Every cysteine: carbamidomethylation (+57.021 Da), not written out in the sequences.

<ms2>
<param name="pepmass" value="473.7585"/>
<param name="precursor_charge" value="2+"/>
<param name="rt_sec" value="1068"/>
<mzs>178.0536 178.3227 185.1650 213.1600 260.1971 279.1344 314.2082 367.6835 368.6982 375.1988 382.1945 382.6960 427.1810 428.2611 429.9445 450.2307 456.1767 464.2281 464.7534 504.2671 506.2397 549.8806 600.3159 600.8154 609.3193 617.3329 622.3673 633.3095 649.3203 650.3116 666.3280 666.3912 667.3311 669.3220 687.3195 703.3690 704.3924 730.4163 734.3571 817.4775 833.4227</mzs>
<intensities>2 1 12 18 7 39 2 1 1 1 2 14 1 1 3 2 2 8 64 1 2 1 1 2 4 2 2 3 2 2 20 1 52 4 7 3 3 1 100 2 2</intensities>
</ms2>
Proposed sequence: IVTEEDLK
P(correct): 0.99
Monoisotopic mass: 945.5019 Da
Precursor error: +0.6 ppm
Share of listed intensity explained: 54%
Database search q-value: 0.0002
Order taken from the database: E5-D6, L7-K8
Labelled peaks: a2 185.1650; b2 213.1600; y2 260.1971; b3 314.2082; y6^2+ 367.6835; precursor-H2O^2+ 464.7534; y4 504.2671; y5 633.3095; b6 687.3195; y6 734.3571; y7 833.4227

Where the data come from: The sample was obtained from Staphylococcus aureus. The sample: strain: USA300 JE2; material: cells; medium: tryptic soy agar with 100 mM MgCl2; time: 24 h growth; extract: streptavidin enrichment of probe-labelled proteins. Protease: trypsin. The spectra come from LTQ Orbitrap, and fragmentation was by CID.